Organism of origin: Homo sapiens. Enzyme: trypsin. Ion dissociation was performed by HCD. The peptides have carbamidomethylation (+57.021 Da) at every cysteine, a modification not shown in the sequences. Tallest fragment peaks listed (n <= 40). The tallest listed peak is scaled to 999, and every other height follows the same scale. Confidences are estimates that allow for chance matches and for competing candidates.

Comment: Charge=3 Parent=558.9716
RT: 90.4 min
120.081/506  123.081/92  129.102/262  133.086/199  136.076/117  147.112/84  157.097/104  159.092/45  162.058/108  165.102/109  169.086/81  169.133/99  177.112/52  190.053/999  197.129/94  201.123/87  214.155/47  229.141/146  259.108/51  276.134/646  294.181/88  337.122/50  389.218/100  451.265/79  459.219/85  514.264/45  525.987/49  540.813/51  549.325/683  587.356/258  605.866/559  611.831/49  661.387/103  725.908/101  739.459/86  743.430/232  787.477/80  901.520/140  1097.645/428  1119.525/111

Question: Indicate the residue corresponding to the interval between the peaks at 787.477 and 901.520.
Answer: The peaks are 114.043 apart, matching asparagine (N) with residue mass 114.043.

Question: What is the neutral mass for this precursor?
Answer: Taking the proton mass 1.00728 off the m/z and then multiplying by 3 gives 1673.893 Da.

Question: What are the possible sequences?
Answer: (ac)-M(ox)FQLPVNNLGSLRK, very strong, 99%

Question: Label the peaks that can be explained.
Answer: 190.053 = b1, 549.325 = y10²⁺, 276.134 = internal FQ, 605.866 = y11²⁺, 120.081 = imm F, 1097.645 = y10, 129.102 = y1-H2O, 743.430 = y13²⁺, 901.520 = y8, 162.058 = a1, 661.387 = y12-NH3²⁺, 389.218 = internal FQL, 169.133 = internal PV-CO, 197.129 = internal PV, 201.123 = internal SL, 147.112 = y1, 787.477 = y7, 451.265 = y8²⁺, 540.813 = y10-NH3²⁺, 337.122 = b2, 514.264 = b4-CH4SO

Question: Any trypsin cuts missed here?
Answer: 1 left uncut: after R13.